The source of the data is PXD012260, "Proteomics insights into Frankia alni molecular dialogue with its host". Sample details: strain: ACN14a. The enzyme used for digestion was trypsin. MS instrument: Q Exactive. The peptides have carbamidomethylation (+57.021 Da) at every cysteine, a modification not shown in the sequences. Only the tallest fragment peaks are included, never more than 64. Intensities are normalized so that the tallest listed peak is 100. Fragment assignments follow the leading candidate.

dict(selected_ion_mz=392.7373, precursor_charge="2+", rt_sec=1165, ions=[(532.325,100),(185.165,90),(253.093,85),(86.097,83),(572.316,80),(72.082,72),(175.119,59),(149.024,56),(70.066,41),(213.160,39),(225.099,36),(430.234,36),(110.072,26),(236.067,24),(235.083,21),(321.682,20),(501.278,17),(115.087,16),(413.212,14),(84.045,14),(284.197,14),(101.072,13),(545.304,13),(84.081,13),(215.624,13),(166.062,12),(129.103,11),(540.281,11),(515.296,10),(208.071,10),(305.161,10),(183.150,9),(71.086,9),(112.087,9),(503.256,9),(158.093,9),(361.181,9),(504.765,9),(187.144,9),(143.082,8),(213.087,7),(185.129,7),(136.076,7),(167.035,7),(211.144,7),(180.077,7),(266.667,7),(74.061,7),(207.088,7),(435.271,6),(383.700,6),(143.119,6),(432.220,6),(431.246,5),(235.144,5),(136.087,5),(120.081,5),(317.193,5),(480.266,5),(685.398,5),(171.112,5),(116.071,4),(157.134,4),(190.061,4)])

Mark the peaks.
- 175.12: y1
- 215.62: y4^2
- 501.28: y5
- 572.32: y6
- 685.40: y7
- 213.16: b2
- 284.20: b3
- 158.09: y1-17
- 413.21: y4-17
- 185.17: a2
- 115.09: int. AA-28
- 143.08: int. AA
- 157.13: int. LA-28
- 185.13: int. LA
- 70.07: imm P
- 72.08: imm V
- 74.06: imm T
- 86.10: imm L/I
- 112.09: imm R-17

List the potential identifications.
VLAAPGTR
ID confidence: almost certain, 99%

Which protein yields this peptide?
Beta-lactamase-related domain-containing protein (FRAAL1170, Q0RRI7), residues 97 to 104.

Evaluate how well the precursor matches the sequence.
Against the calculated m/z of 392.7374, the error is -0.3 ppm.